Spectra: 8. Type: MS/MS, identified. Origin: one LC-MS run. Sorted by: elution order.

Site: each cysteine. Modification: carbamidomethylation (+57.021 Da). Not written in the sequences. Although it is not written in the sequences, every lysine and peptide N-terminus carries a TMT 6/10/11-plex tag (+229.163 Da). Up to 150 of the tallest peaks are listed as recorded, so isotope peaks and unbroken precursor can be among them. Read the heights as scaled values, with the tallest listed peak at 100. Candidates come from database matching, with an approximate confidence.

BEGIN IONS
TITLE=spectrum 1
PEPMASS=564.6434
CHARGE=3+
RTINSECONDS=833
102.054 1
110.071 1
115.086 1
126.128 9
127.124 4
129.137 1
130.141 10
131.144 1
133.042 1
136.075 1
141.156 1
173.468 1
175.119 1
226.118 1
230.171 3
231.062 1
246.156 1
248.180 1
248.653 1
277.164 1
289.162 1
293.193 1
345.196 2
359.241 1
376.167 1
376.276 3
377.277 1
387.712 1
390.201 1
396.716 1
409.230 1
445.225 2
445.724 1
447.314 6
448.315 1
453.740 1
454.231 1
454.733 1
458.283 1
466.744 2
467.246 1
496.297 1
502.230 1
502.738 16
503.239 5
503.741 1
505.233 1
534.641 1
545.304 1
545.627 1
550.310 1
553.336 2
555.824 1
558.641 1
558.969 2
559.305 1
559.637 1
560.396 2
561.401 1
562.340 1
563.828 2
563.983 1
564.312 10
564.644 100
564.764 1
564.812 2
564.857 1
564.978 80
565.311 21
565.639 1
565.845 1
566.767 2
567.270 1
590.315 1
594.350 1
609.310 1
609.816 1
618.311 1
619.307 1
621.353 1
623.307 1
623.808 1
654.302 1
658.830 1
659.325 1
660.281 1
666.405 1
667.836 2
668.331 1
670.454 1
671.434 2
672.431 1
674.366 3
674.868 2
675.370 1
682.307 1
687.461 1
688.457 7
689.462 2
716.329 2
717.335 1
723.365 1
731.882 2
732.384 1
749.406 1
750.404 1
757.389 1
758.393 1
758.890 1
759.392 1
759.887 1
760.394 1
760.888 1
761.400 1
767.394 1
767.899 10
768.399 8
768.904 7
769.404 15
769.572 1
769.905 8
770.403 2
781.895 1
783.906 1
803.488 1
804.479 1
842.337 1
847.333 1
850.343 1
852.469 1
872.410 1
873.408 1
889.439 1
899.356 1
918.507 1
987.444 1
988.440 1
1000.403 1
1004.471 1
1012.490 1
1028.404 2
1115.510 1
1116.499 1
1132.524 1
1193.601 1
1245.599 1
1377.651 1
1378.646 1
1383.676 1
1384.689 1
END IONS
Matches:
* DCLRDDQIAK - high, 99%
Stretches of unproven order: none
Labelled peaks: 376.276 -> y1, 447.314 -> y2, 560.396 -> y3, 688.457 -> y4, 803.488 -> y5, 918.507 -> y6, 594.350 -> y8++, 674.366 -> y9++, 345.196 -> b1, 505.233 -> b2, 618.311 -> b3, 387.712 -> b4++, 889.439 -> b5, 445.225 -> b5++, 1004.471 -> b6, 502.738 -> b6++, 1132.524 -> b7, 566.767 -> b7++, 1245.599 -> b8, 623.307 -> b8++, 658.830 -> b9++, 671.434 -> y4-NH3, 757.389 -> b4-NH3, 872.410 -> b5-NH3, 987.444 -> b6-NH3, 1115.510 -> b7-NH3, 590.315 -> a3, 558.641 -> precursor-H2O+++, 558.969 -> precursor-NH3+++, 564.644 -> precursor+++, 231.062 -> internal DD, 133.042 -> imm C(cam), 230.171 -> intact tag, 126.128 -> tag reporter, 127.124 -> tag reporter, 129.137 -> tag reporter, 130.141 -> tag reporter, 131.144 -> tag reporter, 377.277 -> y1 iso1, 445.724 -> b5++ iso1, 448.315 -> y2 iso1, 503.239 -> b6++ iso1, 503.741 -> b6++ iso2, 559.305 -> precursor-NH3+++ iso1, 559.637 -> precursor-NH3+++ iso2, 561.401 -> y3 iso1, 567.270 -> b7++ iso1, 623.808 -> b8++ iso1, 659.325 -> b9++ iso1, 672.431 -> y4-NH3 iso1, 674.868 -> y9++ iso1, 675.370 -> y9++ iso2, 689.462 -> y4 iso1, 758.393 -> b4-NH3 iso1, 873.408 -> b5-NH3 iso1, 988.440 -> b6-NH3 iso1
Another precursor seems to contribute: CYECGEIGHIAR, 3+, precursor 565.27. Ions: 175.119 -> y1, 246.156 -> y2, 359.241 -> y3, 496.297 -> y4, 666.405 -> y6, 682.307 -> b3, 842.337 -> b4, 852.469 -> y8, 899.356 -> b5, 1028.404 -> b6

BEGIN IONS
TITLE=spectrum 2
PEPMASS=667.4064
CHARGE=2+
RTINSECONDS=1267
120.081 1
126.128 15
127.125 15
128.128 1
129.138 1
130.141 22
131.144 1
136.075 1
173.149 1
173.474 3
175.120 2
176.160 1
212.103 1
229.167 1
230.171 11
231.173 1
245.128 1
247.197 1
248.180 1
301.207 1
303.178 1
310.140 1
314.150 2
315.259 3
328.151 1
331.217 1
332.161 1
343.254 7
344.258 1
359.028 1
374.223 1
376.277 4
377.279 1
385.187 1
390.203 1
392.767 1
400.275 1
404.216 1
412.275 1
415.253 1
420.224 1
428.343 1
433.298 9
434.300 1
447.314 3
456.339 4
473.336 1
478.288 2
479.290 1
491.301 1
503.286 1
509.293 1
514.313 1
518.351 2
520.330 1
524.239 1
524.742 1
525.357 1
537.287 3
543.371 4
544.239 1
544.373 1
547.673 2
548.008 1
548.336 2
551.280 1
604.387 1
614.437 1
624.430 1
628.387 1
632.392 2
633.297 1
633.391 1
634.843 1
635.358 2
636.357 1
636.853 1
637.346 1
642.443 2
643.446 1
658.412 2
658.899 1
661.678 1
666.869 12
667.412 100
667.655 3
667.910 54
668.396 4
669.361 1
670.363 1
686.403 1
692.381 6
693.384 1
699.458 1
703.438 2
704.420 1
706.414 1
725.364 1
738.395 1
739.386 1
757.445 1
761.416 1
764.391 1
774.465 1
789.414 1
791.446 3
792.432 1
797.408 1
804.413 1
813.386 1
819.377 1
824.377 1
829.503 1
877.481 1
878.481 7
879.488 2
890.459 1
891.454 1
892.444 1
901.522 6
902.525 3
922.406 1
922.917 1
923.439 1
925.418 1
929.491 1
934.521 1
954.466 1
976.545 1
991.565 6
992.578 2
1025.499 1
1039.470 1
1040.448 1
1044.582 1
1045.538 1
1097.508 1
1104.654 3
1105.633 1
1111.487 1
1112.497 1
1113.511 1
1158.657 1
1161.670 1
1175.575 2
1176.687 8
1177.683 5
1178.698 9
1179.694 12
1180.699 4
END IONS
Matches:
* LLSVGSDGK - high, 99%
Stretches of unproven order: S6-D7
Labelled peaks: 376.277 -> y1, 433.298 -> y2, 635.358 -> y4, 692.381 -> y5, 791.446 -> y6, 878.481 -> y7, 991.565 -> y8, 343.254 -> b1, 456.339 -> b2, 543.371 -> b3, 642.443 -> b4, 699.458 -> b5, 901.522 -> b7, 525.357 -> b3-H2O, 624.430 -> b4-H2O, 315.259 -> a1, 428.343 -> a2, 658.412 -> precursor-H2O++, 658.899 -> precursor-NH3++, 667.412 -> precursor++, 230.171 -> intact tag, 126.128 -> tag reporter, 127.125 -> tag reporter, 128.128 -> tag reporter, 129.138 -> tag reporter, 130.141 -> tag reporter, 131.144 -> tag reporter, 231.173 -> intact tag iso1, 344.258 -> b1 iso1, 377.279 -> y1 iso1, 434.300 -> y2 iso1, 544.373 -> b3 iso1, 636.357 -> y4 iso1, 643.446 -> b4 iso1, 667.910 -> precursor++ iso1, 693.384 -> y5 iso1, 879.488 -> y7 iso1, 902.525 -> b7 iso1

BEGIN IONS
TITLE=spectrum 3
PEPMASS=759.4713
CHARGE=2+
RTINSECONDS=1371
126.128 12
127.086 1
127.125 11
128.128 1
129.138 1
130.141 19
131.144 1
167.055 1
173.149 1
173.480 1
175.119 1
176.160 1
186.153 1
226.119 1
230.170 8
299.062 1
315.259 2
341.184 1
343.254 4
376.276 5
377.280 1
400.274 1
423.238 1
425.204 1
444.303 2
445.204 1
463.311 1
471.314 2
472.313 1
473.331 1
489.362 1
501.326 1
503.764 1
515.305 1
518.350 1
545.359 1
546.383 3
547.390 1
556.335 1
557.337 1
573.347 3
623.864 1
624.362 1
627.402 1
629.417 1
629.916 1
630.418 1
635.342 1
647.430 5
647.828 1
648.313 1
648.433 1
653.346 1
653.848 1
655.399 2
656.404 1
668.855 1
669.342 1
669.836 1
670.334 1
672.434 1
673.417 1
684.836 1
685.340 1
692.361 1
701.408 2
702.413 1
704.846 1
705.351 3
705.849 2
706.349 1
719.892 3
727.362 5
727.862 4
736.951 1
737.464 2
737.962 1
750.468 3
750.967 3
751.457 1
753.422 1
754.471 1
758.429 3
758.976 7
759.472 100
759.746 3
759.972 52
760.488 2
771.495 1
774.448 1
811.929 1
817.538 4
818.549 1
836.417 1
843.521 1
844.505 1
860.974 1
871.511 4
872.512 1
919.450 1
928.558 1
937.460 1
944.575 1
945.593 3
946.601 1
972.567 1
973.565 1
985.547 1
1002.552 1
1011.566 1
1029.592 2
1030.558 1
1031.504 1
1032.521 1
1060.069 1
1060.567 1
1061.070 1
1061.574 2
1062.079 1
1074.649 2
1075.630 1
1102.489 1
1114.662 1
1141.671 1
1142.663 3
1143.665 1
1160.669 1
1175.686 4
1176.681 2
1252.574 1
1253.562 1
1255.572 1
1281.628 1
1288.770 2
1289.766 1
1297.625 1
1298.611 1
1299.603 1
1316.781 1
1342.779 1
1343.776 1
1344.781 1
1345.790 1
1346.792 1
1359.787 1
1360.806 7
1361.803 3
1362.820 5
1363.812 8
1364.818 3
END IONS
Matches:
* LTEQGITGIK - high, 99%
Stretches of unproven order: G5-I6
Labelled peaks: 376.276 -> y1, 489.362 -> y2, 546.383 -> y3, 647.430 -> y4, 817.538 -> y6, 945.593 -> y7, 1074.649 -> y8, 1175.686 -> y9, 343.254 -> b1, 444.303 -> b2, 573.347 -> b3, 701.408 -> b4, 871.511 -> b6, 972.567 -> b7, 1029.592 -> b8, 1142.663 -> b9, 629.417 -> y4-H2O, 928.558 -> y7-NH3, 1011.566 -> b8-H2O, 315.259 -> a1, 843.521 -> a6, 750.468 -> precursor-H2O++, 759.472 -> precursor++, 230.170 -> intact tag, 126.128 -> tag reporter, 127.125 -> tag reporter, 128.128 -> tag reporter, 129.138 -> tag reporter, 130.141 -> tag reporter, 131.144 -> tag reporter, 377.280 -> y1 iso1, 547.390 -> y3 iso1, 648.433 -> y4 iso1, 702.413 -> b4 iso1, 750.967 -> precursor-H2O++ iso1, 759.972 -> precursor++ iso1, 818.549 -> y6 iso1, 872.512 -> b6 iso1, 946.601 -> y7 iso1, 973.565 -> b7 iso1, 1143.665 -> b9 iso1, 1176.681 -> y9 iso1

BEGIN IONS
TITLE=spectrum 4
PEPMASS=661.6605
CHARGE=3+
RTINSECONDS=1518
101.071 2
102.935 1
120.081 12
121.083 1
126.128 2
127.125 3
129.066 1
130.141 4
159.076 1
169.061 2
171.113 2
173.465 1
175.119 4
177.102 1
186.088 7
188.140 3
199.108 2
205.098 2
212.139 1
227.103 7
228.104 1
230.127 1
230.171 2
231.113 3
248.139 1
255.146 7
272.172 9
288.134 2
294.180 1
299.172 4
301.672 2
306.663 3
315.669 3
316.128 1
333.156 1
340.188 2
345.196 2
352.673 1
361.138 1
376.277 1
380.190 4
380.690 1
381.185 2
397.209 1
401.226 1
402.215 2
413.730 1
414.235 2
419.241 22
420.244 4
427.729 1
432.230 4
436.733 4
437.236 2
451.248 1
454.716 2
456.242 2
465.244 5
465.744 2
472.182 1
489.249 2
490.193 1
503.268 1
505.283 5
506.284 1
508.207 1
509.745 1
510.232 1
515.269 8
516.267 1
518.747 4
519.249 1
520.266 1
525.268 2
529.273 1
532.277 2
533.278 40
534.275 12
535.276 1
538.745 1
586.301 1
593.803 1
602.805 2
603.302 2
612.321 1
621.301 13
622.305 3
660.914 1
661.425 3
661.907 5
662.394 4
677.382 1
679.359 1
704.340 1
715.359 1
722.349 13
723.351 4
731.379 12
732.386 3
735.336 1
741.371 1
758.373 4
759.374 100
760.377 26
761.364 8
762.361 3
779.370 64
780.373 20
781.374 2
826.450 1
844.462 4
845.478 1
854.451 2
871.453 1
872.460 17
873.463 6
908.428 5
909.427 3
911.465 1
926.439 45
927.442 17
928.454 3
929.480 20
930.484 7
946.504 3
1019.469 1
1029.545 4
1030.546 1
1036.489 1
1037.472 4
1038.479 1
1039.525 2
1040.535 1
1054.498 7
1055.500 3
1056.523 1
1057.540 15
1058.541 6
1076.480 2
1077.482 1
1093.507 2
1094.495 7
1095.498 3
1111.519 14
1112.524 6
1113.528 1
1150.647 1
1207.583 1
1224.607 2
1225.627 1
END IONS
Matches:
* DSTPELGQFGTSDFPR - high, 99%
Stretches of unproven order: P4-E5, S12-D13
Labelled peaks: 175.119 -> y1, 272.172 -> y2, 419.241 -> y3, 621.301 -> y5, 722.349 -> y6, 779.370 -> y7, 926.439 -> y8, 1054.498 -> y9, 1111.519 -> y10, 1224.607 -> y11, 345.196 -> b1, 432.230 -> b2, 533.278 -> b3, 759.374 -> b5, 872.460 -> b6, 929.480 -> b7, 1057.540 -> b8, 255.146 -> y2-NH3, 402.215 -> y3-NH3, 704.340 -> y6-H2O, 352.673 -> y6-H2O++, 761.364 -> y7-H2O, 381.185 -> y7-H2O++, 908.428 -> y8-H2O, 454.716 -> y8-H2O++, 1036.489 -> y9-H2O, 1037.472 -> y9-NH3, 518.747 -> y9-H2O++, 1093.507 -> y10-H2O, 1094.495 -> y10-NH3, 1207.583 -> y11-NH3, 515.269 -> b3-H2O, 612.321 -> b4-H2O, 741.371 -> b5-H2O, 854.451 -> b6-H2O, 911.465 -> b7-H2O, 1039.525 -> b8-H2O, 505.283 -> a3, 731.379 -> a5, 844.462 -> a6, 1029.545 -> a8, 159.076 -> internal GT, 171.113 -> internal LG, 177.102 -> internal FG-CO, 186.088 -> internal GQ, 199.108 -> internal TP, 205.098 -> internal FG, 227.103 -> internal PE, 299.172 -> internal LGQ, 333.156 -> internal GQF, 340.188 -> internal PEL, 361.138 -> internal GTSD, 397.209 -> internal PELG, 525.268 -> internal PELGQ, 101.071 -> imm Q, 120.081 -> imm F, 230.171 -> intact tag, 126.128 -> tag reporter, 127.125 -> tag reporter, 130.141 -> tag reporter, 121.083 -> imm F iso1, 228.104 -> internal PE iso1, 420.244 -> y3 iso1, 506.284 -> a3 iso1, 516.267 -> b3-H2O iso1, 519.249 -> y9-H2O++ iso1, 622.305 -> y5 iso1, 723.351 -> y6 iso1, 732.386 -> a5 iso1, 760.377 -> b5 iso1, 762.361 -> y7-H2O iso1, 780.373 -> y7 iso1, 781.374 -> y7 iso2, 873.463 -> b6 iso1, 909.427 -> y8-H2O iso1, 927.442 -> y8 iso1, 928.454 -> y8 iso2, 930.484 -> b7 iso1, 1030.546 -> a8 iso1, 1038.479 -> y9-NH3 iso1, 1040.535 -> b8-H2O iso1, 1055.500 -> y9 iso1, 1058.541 -> b8 iso1, 1095.498 -> y10-NH3 iso1, 1112.524 -> y10 iso1, 1113.528 -> y10 iso2

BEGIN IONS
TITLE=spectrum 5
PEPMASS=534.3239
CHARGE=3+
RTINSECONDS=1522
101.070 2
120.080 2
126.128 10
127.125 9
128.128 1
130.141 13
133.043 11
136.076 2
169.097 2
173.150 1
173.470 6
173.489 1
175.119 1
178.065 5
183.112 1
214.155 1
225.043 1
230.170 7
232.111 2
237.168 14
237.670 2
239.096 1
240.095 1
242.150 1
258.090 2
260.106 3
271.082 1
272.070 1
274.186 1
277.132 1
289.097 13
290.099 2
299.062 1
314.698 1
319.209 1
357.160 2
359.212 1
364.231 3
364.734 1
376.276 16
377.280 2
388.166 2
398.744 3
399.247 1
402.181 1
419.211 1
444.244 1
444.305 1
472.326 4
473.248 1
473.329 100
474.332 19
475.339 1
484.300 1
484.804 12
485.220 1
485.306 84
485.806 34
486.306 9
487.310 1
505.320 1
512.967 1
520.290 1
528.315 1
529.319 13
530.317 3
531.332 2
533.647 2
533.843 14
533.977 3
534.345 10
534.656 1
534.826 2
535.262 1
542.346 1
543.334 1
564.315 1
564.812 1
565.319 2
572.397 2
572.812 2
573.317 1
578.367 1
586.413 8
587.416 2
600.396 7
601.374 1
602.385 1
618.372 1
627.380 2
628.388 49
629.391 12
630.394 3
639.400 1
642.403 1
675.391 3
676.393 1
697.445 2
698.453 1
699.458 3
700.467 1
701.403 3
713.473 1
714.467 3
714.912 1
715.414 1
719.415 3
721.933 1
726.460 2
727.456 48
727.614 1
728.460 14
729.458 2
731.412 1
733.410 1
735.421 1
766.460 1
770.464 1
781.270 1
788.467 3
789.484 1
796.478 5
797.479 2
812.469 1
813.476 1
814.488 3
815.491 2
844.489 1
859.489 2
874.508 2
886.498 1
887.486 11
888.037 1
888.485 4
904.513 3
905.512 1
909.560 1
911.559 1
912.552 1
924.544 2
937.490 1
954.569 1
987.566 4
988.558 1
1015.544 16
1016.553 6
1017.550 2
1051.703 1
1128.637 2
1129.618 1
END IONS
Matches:
* ELGVVCQLPK - high, 99%
Stretches of unproven order: L2-G3
Labelled peaks: 376.276 -> y1, 473.329 -> y2, 237.168 -> y2++, 586.413 -> y3, 714.467 -> y4, 874.508 -> y5, 359.212 -> b1, 529.319 -> b3, 628.388 -> b4, 727.456 -> b5, 887.486 -> b6, 1015.544 -> b7, 1128.637 -> b8, 697.445 -> y4-NH3, 444.305 -> a2, 600.396 -> a4, 699.458 -> a5, 859.489 -> a6, 528.315 -> precursor-H2O+++, 214.155 -> internal QL-CO, 232.111 -> internal VC-CO, 242.150 -> internal QL, 260.106 -> internal VC, 289.097 -> internal CQ, 388.166 -> internal VCQ, 402.181 -> internal CQL, 101.070 -> imm Q, 133.043 -> imm C(cam), 230.170 -> intact tag, 126.128 -> tag reporter, 127.125 -> tag reporter, 128.128 -> tag reporter, 130.141 -> tag reporter, 237.670 -> y2++ iso1, 290.099 -> internal CQ iso1, 377.280 -> y1 iso1, 474.332 -> y2 iso1, 475.339 -> y2 iso2, 587.416 -> y3 iso1, 629.391 -> b4 iso1, 630.394 -> b4 iso2, 698.453 -> y4-NH3 iso1, 700.467 -> a5 iso1, 728.460 -> b5 iso1, 729.458 -> b5 iso2, 888.485 -> b6 iso1, 1016.553 -> b7 iso1, 1017.550 -> b7 iso2

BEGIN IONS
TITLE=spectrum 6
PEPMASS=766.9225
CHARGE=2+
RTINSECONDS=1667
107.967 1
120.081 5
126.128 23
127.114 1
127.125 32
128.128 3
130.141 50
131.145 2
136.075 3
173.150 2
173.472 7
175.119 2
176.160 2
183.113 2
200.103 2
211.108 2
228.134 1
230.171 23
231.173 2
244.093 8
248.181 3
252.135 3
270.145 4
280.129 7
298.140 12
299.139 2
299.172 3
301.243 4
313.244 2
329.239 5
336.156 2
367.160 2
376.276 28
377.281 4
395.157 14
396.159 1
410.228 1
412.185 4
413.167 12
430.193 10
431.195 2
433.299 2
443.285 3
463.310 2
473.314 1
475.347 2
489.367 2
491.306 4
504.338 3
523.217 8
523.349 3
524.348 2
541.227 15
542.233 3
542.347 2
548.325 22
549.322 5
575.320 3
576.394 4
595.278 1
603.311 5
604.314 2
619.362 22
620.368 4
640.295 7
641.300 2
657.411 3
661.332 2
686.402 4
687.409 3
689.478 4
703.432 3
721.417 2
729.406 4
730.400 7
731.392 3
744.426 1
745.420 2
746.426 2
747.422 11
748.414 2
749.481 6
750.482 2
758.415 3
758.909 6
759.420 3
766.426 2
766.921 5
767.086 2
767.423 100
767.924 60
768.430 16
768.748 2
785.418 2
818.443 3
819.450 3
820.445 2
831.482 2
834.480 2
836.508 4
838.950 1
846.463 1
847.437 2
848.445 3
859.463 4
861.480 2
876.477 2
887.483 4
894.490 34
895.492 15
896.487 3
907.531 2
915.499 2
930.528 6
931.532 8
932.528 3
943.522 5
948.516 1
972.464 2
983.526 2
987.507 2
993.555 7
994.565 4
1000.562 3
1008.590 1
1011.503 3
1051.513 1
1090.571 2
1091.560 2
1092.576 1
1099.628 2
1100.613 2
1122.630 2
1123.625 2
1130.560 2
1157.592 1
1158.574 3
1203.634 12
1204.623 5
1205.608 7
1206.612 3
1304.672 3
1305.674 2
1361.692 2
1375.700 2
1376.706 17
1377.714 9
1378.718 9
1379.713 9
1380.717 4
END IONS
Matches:
* VNCPFYFK - high, 98%
Stretches of unproven order: P4-F5
Labelled peaks: 376.276 -> y1, 523.349 -> y2, 686.402 -> y3, 930.528 -> y5, 1090.571 -> y6, 1204.623 -> y7, 329.239 -> b1, 443.285 -> b2, 603.311 -> b3, 847.437 -> b5, 301.243 -> a1, 575.320 -> a3, 758.415 -> precursor-NH3++, 766.921 -> precursor++, 120.081 -> imm F, 136.075 -> imm Y, 230.171 -> intact tag, 126.128 -> tag reporter, 127.125 -> tag reporter, 128.128 -> tag reporter, 130.141 -> tag reporter, 131.145 -> tag reporter, 231.173 -> intact tag iso1, 377.281 -> y1 iso1, 524.348 -> y2 iso1, 604.314 -> b3 iso1, 687.409 -> y3 iso1

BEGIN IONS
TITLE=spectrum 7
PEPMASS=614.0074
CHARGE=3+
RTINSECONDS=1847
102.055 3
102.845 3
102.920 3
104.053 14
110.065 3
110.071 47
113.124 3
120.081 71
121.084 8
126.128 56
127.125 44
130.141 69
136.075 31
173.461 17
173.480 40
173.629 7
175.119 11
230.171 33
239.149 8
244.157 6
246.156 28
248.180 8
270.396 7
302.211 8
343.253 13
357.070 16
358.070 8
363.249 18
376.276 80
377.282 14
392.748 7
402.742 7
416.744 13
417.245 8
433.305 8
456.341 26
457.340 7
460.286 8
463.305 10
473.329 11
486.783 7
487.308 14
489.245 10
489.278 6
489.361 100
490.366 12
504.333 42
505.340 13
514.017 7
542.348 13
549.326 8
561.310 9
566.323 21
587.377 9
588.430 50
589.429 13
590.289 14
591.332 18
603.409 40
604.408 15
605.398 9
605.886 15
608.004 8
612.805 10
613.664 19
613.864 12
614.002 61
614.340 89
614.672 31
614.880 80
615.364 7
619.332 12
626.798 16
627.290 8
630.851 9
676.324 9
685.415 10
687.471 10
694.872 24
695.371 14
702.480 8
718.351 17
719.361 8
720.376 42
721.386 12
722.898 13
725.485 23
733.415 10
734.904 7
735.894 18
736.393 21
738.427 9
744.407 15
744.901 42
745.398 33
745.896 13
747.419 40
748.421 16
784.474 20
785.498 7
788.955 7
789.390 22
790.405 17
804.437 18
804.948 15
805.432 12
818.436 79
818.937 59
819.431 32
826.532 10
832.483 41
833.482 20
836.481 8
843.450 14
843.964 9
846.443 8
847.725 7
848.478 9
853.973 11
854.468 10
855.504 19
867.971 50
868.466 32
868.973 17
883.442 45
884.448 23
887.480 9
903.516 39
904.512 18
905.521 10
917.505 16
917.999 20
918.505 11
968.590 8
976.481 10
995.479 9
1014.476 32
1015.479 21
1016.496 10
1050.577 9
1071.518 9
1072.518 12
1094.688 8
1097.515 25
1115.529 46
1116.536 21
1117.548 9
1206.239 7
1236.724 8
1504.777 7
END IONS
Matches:
* VFDEYMTHVLK - high, 99%
Stretches of unproven order: V1-D3
Labelled peaks: 376.276 -> y1, 489.361 -> y2, 588.430 -> y3, 725.485 -> y4, 363.249 -> y4++, 826.532 -> y5, 591.332 -> b3, 720.376 -> b4, 883.442 -> b5, 1014.476 -> b6, 1115.529 -> b7, 626.798 -> b8++, 676.324 -> b9++, 1097.515 -> b7-H2O, 608.004 -> precursor-H2O+++, 102.055 -> imm E, 104.053 -> imm M, 110.071 -> imm H, 120.081 -> imm F, 136.075 -> imm Y, 230.171 -> intact tag, 126.128 -> tag reporter, 127.125 -> tag reporter, 130.141 -> tag reporter, 121.084 -> imm F iso1, 377.282 -> y1 iso1, 490.366 -> y2 iso1, 589.429 -> y3 iso1, 721.386 -> b4 iso1, 884.448 -> b5 iso1, 1015.479 -> b6 iso1, 1116.536 -> b7 iso1, 1117.548 -> b7 iso2

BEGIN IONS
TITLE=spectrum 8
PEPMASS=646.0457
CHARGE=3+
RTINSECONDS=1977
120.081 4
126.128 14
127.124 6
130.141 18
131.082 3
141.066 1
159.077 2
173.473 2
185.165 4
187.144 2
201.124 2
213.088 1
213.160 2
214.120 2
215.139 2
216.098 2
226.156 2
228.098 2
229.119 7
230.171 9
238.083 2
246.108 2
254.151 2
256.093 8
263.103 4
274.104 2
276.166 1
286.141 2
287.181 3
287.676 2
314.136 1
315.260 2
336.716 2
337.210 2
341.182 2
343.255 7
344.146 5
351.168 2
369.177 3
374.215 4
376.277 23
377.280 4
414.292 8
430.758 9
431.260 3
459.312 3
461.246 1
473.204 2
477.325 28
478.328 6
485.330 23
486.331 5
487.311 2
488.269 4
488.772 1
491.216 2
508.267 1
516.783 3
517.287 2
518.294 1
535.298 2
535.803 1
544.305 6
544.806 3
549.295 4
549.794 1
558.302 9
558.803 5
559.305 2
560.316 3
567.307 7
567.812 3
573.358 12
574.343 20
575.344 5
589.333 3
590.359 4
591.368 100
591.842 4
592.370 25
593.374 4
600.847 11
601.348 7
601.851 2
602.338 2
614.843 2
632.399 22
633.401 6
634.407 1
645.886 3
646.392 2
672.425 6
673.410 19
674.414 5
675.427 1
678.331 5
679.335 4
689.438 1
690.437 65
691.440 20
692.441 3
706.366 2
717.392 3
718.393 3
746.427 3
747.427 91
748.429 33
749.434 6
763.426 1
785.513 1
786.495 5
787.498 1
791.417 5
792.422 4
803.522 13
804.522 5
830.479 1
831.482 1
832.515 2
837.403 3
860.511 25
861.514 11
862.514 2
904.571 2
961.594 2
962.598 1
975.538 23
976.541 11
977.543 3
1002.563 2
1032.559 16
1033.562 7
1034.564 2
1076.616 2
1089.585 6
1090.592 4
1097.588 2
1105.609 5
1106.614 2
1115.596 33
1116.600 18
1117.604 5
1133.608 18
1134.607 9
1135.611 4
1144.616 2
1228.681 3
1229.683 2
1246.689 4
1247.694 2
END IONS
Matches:
* IAAFDLDGTLVNTK - high, 99%
Stretches of unproven order: none
Labelled peaks: 376.277 -> y1, 477.325 -> y2, 591.368 -> y3, 690.437 -> y4, 803.522 -> y5, 904.571 -> y6, 961.594 -> y7, 1076.616 -> y8, 343.255 -> b1, 414.292 -> b2, 485.330 -> b3, 632.399 -> b4, 747.427 -> b5, 860.511 -> b6, 975.538 -> b7, 1032.559 -> b8, 1133.608 -> b9, 1246.689 -> b10, 459.312 -> y2-H2O, 573.358 -> y3-H2O, 574.343 -> y3-NH3, 287.181 -> y3-H2O++, 287.676 -> y3-NH3++, 672.425 -> y4-H2O, 673.410 -> y4-NH3, 336.716 -> y4-H2O++, 337.210 -> y4-NH3++, 785.513 -> y5-H2O, 786.495 -> y5-NH3, 717.392 -> y11-H2O++, 1115.596 -> b9-H2O, 1228.681 -> b10-H2O, 315.260 -> a1, 832.515 -> a6, 1105.609 -> a9, 131.082 -> internal GT-CO, 141.066 -> internal GT-H2O, 159.077 -> internal GT, 185.165 -> internal LV-CO, 187.144 -> internal TL-CO, 201.124 -> internal DL-CO, 213.160 -> internal LV, 214.120 -> internal VN, 215.139 -> internal TL, 216.098 -> internal NT, 229.119 -> internal DL, 256.093 -> internal DGT-H2O, 263.103 -> internal FD, 274.104 -> internal DGT, 286.141 -> internal LDG, 344.146 -> internal DLD, 491.216 -> internal FDLD, 120.081 -> imm F, 230.171 -> intact tag, 126.128 -> tag reporter, 127.124 -> tag reporter, 130.141 -> tag reporter, 377.280 -> y1 iso1, 478.328 -> y2 iso1, 486.331 -> b3 iso1, 575.344 -> y3-NH3 iso1, 592.370 -> y3 iso1, 593.374 -> y3 iso2, 633.401 -> b4 iso1, 634.407 -> b4 iso2, 674.414 -> y4-NH3 iso1, 691.440 -> y4 iso1, 692.441 -> y4 iso2, 748.429 -> b5 iso1, 749.434 -> b5 iso2, 787.498 -> y5-NH3 iso1, 804.522 -> y5 iso1, 861.514 -> b6 iso1, 862.514 -> b6 iso2, 962.598 -> y7 iso1, 976.541 -> b7 iso1, 977.543 -> b7 iso2, 1033.562 -> b8 iso1, 1034.564 -> b8 iso2, 1106.614 -> a9 iso1, 1116.600 -> b9-H2O iso1, 1117.604 -> b9-H2O iso2, 1134.607 -> b9 iso1, 1135.611 -> b9 iso2, 1229.683 -> b10-H2O iso1, 1247.694 -> b10 iso1

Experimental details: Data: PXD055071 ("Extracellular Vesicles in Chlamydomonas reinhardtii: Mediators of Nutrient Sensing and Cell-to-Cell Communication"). The sample was sourced from Chlamydomonas reinhardtii. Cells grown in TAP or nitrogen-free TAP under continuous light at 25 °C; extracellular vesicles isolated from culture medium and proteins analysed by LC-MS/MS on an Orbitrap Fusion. Sample conditions: material: extracellular vesicles from culture medium. Proteins were cut into peptides with trypsin. Instrument: Orbitrap Fusion; fragmentation: HCD.